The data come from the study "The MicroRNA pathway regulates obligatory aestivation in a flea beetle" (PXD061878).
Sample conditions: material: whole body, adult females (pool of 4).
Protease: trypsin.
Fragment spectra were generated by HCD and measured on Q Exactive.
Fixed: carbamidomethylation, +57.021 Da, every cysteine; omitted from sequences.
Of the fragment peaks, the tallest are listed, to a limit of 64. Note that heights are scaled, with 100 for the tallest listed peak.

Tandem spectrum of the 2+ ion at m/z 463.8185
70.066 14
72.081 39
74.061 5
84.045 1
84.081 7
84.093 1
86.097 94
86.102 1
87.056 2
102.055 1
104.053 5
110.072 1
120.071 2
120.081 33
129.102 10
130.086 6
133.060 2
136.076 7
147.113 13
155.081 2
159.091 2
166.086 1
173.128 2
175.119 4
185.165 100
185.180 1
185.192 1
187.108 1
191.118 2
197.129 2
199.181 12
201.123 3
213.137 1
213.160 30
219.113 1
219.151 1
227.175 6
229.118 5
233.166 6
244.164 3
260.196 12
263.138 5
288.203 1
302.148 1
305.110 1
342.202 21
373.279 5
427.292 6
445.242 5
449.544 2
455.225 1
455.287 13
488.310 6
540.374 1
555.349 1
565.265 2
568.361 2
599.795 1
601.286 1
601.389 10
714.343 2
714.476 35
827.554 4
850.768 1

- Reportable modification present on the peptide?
  Modifications to report: none.

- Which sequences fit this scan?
  VILIDILK (99%)

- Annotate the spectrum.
  y1 at 147.113 | y2 at 260.196 | y3 at 373.279 | y4 at 488.310 | y5 at 601.389 | y6 at 714.476 | y7 at 827.554 | b2 at 213.160 | y1-H2O at 129.102 | y1-NH3 at 130.086 | a2 at 185.165 | int. IL-CO at 199.181 | int. ID-CO at 201.123 | int. IL at 227.175 | int. ID at 229.118 | int. LID at 342.202 | int. ILID at 455.287 | Imm-V at 72.081 | Imm-K-NH3 at 84.081 | Imm-L/I at 86.097